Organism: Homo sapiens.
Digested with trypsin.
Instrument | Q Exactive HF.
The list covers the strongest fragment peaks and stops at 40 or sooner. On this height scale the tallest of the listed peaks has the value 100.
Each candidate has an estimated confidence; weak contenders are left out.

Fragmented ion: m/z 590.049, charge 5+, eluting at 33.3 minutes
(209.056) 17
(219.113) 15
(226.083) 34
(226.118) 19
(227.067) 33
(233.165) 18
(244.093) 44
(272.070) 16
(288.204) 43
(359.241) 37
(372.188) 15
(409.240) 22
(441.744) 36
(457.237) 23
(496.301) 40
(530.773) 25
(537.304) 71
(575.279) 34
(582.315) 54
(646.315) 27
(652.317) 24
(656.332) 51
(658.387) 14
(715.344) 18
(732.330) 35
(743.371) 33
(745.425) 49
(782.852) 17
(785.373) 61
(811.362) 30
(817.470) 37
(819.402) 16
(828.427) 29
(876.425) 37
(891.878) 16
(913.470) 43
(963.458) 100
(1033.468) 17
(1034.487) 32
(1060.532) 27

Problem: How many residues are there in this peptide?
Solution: Length: 23 residues.

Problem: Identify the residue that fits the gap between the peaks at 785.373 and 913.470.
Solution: The two peaks differ by 128.097; this matches lysine (K), residue mass 128.095.

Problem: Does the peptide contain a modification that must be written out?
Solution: Yes, the following: carbamidomethylation on C4, carbamidomethylation on C10, carbamidomethylation on C13 and carbamidomethylation on C19.

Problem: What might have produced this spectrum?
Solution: DQEC(cam)DKFNQC(cam)GTC(cam)NEFKEC(cam)HAIR (confidence 99%)

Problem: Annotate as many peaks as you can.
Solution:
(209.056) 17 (?)
(219.113) 15 (?)
(226.083) 34 (b2-18)
(226.118) 19 (?)
(227.067) 33 (b2-17)
(233.165) 18 (?)
(244.093) 44 (b2)
(272.070) 16 (?)
(288.204) 43 (y2)
(359.241) 37 (y3)
(372.188) 15 (?)
(409.240) 22 (?)
(441.744) 36 (?)
(457.237) 23 (y7^2)
(496.301) 40 (y4)
(530.773) 25 (y8^2)
(537.304) 71 (?)
(575.279) 34 (?)
(582.315) 54 (?)
(646.315) 27 (?)
(652.317) 24 (y10^2)
(656.332) 51 (y5)
(658.387) 14 (?)
(715.344) 18 (?)
(732.330) 35 (y11^2)
(743.371) 33 (?)
(745.425) 49 (?)
(782.852) 17 (y12^2)
(785.373) 61 (y6)
(811.362) 30 (y13^2)
(817.470) 37 (?)
(819.402) 16 (?)
(828.427) 29 (?)
(876.425) 37 (?)
(891.878) 16 (?)
(913.470) 43 (y7)
(963.458) 100 (?)
(1033.468) 17 (?)
(1034.487) 32 (?)
(1060.532) 27 (y8)

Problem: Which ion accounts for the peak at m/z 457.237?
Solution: That's y7^2 at m/z 457.237, in other words the last 7 residues (KECHAIR), charge 2+.